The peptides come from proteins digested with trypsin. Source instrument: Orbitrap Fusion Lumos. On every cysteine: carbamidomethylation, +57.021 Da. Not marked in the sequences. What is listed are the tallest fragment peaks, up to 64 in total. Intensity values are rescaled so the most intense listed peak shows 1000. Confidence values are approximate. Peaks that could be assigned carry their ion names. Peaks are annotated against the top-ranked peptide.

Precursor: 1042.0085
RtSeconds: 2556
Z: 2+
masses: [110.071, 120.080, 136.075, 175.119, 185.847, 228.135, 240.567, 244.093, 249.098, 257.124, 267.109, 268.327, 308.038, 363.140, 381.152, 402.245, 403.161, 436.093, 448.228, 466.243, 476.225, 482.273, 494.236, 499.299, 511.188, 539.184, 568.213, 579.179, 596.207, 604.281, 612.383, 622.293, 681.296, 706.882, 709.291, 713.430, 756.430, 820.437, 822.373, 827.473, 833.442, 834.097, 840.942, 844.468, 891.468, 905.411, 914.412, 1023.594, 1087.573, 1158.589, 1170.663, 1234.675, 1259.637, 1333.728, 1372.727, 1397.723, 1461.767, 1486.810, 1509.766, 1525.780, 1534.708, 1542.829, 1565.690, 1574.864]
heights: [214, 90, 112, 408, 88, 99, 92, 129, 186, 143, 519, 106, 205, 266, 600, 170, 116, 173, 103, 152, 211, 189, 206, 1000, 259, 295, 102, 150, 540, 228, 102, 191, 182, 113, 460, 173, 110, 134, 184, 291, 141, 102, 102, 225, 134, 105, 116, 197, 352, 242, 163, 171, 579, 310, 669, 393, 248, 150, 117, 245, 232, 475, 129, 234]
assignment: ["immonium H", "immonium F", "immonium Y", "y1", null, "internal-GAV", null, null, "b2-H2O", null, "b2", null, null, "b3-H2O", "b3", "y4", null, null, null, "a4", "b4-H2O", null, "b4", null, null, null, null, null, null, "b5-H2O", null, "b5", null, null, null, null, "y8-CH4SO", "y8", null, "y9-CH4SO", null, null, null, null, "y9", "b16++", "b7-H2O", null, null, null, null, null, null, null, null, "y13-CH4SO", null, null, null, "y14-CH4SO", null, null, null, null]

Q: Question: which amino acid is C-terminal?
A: That is arginine (R).

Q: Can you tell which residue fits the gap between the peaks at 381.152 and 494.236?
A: Gap of 113.084 observed, consistent with residue mass 113.084 for leucine or isoleucine (L/I).

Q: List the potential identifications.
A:
1. EHNLQYFM[+15.9949]IAGTM[+15.9949]LGAVR | very high

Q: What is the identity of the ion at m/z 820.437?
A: You are looking at y8 at m/z 820.437, which corresponds to the last 8 residues (GTMLGAVR), charge 1+.

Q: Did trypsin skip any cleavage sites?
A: No.